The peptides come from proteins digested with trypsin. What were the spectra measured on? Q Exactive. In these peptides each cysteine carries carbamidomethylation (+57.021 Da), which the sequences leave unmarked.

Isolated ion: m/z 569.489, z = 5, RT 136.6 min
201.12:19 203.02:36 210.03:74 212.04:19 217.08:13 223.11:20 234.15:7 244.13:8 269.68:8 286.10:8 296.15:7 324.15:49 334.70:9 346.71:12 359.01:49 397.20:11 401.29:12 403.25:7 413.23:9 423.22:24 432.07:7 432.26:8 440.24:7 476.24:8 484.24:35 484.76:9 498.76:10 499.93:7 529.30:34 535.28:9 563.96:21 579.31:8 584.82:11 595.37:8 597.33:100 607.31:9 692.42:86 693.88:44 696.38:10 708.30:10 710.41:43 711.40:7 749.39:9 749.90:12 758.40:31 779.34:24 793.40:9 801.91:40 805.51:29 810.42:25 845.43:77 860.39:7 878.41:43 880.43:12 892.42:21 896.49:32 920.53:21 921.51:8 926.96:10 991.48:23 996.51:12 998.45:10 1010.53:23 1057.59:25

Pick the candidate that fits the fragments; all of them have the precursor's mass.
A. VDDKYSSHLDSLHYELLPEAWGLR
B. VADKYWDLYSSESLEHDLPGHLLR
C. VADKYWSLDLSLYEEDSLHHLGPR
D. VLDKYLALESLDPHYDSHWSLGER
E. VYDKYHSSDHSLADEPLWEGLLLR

Pick B, VADKYWDLYSSESLEHDLPGHLLR. b and y ions that find a matching peak: 0 for A, 18 for B, 0 for C, 0 for D and 1 for E.

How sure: 0.99
Labelled peaks:
y(6) 692.42
y(15)++ 845.43
y(12)++ 693.88
b(7) 878.41
y(14)++ 801.91
y(9)++ 529.30
y(13)++ 758.40
y(7) 805.51
y(9) 1057.59
b(8) 991.48
y(8) 920.53
y(15)+++ 563.96
int. SL 201.12
int. SE 217.08
y(13)-NH3++ 749.90
y(6)++ 346.71
y(3) 401.29
b(4)-NH3 397.20
y(10)-H2O++ 584.82
y(16)++ 926.96
y(14)-NH3++ 793.40
y(13)-H2O++ 749.39
y(4)++ 269.68
int. DK 244.13
y(5) 595.37
b(7)-H2O 860.39
y(7)++ 403.25